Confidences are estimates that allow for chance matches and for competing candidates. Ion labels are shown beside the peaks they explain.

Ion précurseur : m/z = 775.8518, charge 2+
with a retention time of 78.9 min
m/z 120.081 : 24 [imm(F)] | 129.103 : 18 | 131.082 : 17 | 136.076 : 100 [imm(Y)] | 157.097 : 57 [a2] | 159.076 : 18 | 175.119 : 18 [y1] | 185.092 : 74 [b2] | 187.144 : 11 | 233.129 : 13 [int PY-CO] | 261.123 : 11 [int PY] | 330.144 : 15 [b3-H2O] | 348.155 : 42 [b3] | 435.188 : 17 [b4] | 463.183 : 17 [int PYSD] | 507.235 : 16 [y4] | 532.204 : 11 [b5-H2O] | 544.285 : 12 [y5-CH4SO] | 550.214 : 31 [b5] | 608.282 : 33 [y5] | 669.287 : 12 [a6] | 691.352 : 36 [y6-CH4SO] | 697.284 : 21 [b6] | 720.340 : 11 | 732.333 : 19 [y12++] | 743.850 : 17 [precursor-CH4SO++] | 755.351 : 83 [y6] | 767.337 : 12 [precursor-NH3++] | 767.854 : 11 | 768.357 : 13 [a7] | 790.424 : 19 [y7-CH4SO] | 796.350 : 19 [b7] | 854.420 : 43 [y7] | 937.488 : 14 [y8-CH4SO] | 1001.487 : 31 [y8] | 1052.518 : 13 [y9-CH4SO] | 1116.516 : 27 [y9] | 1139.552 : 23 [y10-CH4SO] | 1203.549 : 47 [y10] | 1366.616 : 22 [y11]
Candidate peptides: {"SPYSDFVFTNAM[Oxidation]R": "firm, 99%"}
PTMs: oxidation on M12 | Formula: C69H99N17O22S | Organism: Pristionchus pacificus | Residues whose order the peaks leave open: N10-M12

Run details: Organisms in this study: Caenorhabditis briggsae and Pristionchus pacificus. Experimental condition: material: whole animals (gravid adults); genotype: wild type; treatment: IgG control (rabbit IgG); time: adult; extract: immunoprecipitation. Cleaved with trypsin. How were the spectra acquired? On Q Exactive Plus, using HCD.